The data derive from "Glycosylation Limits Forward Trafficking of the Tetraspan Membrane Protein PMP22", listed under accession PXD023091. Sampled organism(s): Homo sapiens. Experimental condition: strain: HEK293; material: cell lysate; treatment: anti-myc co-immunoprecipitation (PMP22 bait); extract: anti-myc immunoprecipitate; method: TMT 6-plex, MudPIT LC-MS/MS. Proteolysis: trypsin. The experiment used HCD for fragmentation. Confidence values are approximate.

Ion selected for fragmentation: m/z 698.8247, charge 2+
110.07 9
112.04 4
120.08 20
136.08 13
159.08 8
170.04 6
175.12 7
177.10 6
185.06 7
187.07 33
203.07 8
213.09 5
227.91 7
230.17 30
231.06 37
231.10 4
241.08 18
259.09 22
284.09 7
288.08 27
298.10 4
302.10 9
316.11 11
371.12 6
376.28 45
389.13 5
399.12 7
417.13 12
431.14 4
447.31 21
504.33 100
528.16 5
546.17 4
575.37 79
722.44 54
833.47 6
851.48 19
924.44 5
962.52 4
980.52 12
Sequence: DDGEEEFAGAK(tmt) [secure, 99%]
Modified residues: a TMT 6/10/11-plex tag on K11
Theoretical neutral mass: 1395.6357 Da
Cleavages seen: 9 of 10
Observed mass: 1395.635 Da
Order taken from the database: none
Ion assignments: y1 at 376.28 | y2 at 447.31 | y3 at 504.33 | y4 at 575.37 | y5 at 722.44 | y6 at 851.48 | y7 at 980.52 | b2 at 231.06 | b3 at 288.08 | b4 at 417.13 | b5 at 546.17 | y6-H2O at 833.47 | y7-H2O at 962.52 | b4-H2O at 399.12 | b5-H2O at 528.16 | a2 at 203.07 | a4 at 389.13 | int GE-CO at 159.08 | int GE at 187.07 | int EE-CO at 231.10 | int EE-H2O at 241.08 | int EE at 259.09 | int DGE-H2O at 284.09 | int GEE-H2O at 298.10 | int DGE at 302.10 | int GEE at 316.11 | int DGEE at 431.14 | immonium F at 120.08 | cleaved tag at 230.17